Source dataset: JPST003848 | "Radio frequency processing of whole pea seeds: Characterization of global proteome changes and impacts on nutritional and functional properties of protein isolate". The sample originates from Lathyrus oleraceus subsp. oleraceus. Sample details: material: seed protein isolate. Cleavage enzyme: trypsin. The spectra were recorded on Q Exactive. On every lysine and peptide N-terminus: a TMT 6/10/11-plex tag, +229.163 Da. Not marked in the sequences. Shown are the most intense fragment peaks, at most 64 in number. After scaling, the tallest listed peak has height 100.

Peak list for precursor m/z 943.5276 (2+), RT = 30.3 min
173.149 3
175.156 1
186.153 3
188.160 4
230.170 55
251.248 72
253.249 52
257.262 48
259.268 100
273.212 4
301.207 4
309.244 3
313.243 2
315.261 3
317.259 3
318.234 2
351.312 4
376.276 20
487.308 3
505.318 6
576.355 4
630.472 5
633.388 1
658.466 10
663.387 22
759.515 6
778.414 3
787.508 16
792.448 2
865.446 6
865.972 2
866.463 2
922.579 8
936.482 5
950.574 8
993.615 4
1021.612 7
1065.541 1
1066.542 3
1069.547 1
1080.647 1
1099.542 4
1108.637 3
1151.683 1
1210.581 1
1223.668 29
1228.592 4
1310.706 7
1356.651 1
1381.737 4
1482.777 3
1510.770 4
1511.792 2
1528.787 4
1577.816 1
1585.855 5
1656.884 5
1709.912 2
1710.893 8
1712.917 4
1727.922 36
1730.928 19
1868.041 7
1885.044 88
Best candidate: AKEYASDSAEK
Match probability: 99%
Modified residues: only the fixed ones | Calculated mass: 1885.0401 Da | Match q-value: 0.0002 | Protein: Uncharacterized protein (KIW84_040763, A0A9D5AKI1) | Residues: 301-311 | Residues the ladder does not order: none
Fragment assignments: 230.170 [intact tag], 273.212 [a_1], 301.207 [b_1], 376.276 [y_1], 487.308 [y_2-H2O], 505.318 [y_2], 576.355 [y_3], 630.472 [a_2], 658.466 [b_2], 663.387 [y_4], 759.515 [a_3], 778.414 [y_5], 787.508 [b_3], 865.446 [y_6], 922.579 [a_4], 936.482 [y_7], 950.574 [b_4], 993.615 [a_5], 1021.612 [b_5], 1080.647 [a_6], 1099.542 [y_8], 1108.637 [b_6], 1210.581 [y_9-H2O], 1223.668 [b_7], 1228.592 [y_9], 1310.706 [b_8], 1381.737 [b_9], 1482.777 [a_10], 1510.770 [b_10], 1585.855 [y_10]